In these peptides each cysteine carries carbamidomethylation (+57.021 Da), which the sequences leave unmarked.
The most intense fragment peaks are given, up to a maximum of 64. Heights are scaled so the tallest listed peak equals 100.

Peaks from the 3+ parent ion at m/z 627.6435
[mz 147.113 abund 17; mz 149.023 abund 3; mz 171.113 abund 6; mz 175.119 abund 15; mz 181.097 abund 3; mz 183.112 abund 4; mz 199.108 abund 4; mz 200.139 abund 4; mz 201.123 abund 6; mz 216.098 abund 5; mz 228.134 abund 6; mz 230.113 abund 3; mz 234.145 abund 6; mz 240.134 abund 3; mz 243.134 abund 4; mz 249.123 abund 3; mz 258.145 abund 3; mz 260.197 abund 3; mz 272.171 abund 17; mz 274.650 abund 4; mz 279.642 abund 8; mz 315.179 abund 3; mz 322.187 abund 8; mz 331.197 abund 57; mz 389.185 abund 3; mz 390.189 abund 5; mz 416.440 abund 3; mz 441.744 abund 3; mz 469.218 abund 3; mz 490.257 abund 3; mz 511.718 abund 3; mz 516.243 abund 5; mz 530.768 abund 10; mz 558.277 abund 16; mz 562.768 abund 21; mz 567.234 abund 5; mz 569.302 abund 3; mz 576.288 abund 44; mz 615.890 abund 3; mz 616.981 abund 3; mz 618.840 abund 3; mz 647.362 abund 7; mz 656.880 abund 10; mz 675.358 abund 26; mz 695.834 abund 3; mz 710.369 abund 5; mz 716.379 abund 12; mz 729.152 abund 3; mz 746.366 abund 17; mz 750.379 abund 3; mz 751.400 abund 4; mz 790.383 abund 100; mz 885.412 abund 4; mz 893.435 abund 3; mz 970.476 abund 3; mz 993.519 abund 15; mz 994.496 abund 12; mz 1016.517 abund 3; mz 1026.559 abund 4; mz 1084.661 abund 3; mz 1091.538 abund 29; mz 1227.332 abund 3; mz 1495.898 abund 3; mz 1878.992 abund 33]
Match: RAFNSVDPTFDNSVPSK 99%
PTMs: none | Elemental formula: C82H125N23O28 | Calculated mass: 1879.9064 Da | Precursor error: +1.2 ppm | Source protein: DnaJ homolog subfamily C member 2 (Dnajc2, P54103) | Residues: 155-171 | Species: Mus musculus | Measured neutral mass: 1879.909 Da | Order not fixed by the main ion series: R1-S5, P8-T9, D11-V14
Ions assigned:
147.113 → y1
234.145 → y2
331.197 → y3
746.366 → y7
893.435 → y8
1091.538 → y10
576.288 → b5
675.358 → b6
790.383 → b7
558.277 → b5-H2O
279.642 → b5-H2O^2
970.476 → b9-H2O
647.362 → a6
171.113 → internal-PT-CO
181.097 → internal-PT-H2O
199.108 → internal-PT
249.123 → internal-TF

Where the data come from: The sample is from Mus musculus. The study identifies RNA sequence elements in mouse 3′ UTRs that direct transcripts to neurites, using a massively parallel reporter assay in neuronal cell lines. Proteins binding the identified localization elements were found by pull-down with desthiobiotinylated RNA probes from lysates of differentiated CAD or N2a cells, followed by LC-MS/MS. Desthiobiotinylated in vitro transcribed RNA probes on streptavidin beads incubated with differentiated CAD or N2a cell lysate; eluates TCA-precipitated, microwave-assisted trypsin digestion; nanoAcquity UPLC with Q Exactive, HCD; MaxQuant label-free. Sample details: material: RNA pull-down eluate from differentiated neuronal cell lysate; extract: desthiobiotinylated RNA affinity purification. Proteins were digested with trypsin. The measurements were made on Q Exactive HF. Note that fragments of known charge are reported as if singly charged.